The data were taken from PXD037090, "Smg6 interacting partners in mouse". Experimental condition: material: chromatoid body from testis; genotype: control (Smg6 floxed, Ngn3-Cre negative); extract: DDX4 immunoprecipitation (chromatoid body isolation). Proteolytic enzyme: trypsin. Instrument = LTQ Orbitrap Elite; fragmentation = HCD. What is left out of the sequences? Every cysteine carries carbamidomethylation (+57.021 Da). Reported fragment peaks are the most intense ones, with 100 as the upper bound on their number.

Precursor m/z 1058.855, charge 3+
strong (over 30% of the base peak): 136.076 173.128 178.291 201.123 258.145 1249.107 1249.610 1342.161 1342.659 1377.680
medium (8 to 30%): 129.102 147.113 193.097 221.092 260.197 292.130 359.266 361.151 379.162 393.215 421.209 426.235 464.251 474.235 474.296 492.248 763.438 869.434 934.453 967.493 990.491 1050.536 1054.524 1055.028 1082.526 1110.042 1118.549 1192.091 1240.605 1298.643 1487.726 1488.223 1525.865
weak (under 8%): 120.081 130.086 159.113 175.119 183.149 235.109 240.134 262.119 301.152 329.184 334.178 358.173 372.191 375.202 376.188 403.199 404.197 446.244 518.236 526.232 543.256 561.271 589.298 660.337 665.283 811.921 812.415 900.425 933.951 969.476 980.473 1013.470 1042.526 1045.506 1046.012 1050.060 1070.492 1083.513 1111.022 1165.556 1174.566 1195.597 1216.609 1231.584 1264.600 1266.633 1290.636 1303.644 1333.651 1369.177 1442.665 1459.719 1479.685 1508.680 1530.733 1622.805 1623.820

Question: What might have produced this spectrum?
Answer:
- SLGYASVNFQQLEDAERALDTMNFDVIK: almost certain

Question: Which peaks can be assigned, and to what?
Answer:
- immonium F, 120.081
- y1-H2O, 129.102
- y1-NH3, 130.086
- immonium Y, 136.076
- y1, 147.113
- a2, 173.128
- int GY-CO, 193.097
- b2, 201.123
- int GY, 221.092
- int YA, 235.109
- b3-H2O, 240.134
- b3, 258.145
- y2, 260.197
- int NF, 262.119
- int GYA, 292.130
- int SVN, 301.152
- int LGY, 334.178
- y3, 359.266
- int ASVN, 372.191
- int GYAS, 379.162
- a4, 393.215
- b4-H2O, 403.199
- int FQQ, 404.197
- b4, 421.209
- a5, 464.251
- b5-H2O, 474.235
- y4, 474.296
- b5, 492.248
- int NFQQ, 518.236
- b6-H2O, 561.271
- y10-H2O++, 589.298
- b7-H2O, 660.337
- y14++, 811.921
- y15++, 869.434
- y16++, 933.951
- y16++ isotope, 934.453
- y8, 967.493
- b18++, 990.491
- y18-H2O++, 1045.506
- y18-NH3++, 1046.012
- y18++, 1054.524
- y18++ isotope, 1055.028
- y9, 1082.526
- y19-NH3++, 1110.042
- y19++, 1118.549
- y20++, 1192.091
- b11, 1195.597
- y21-NH3++, 1240.605
- y21++, 1249.107
- y11-NH3, 1249.610
- y11, 1266.633
- b12-H2O, 1290.636
- y22++, 1298.643
- y23-NH3++, 1333.651
- y23++, 1342.161
- y23++ isotope, 1342.659
- y24-NH3++, 1369.177
- y24++, 1377.680
- y26++, 1487.726
- y26++ isotope, 1488.223
- y14, 1622.805
- y14 isotope, 1623.820

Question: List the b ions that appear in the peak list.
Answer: b2, b3, b4, b5, b11 and b18.

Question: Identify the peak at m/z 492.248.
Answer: The signal at m/z 492.248 is annotated b5: the first 5 residues (SLGYA), charge 1+.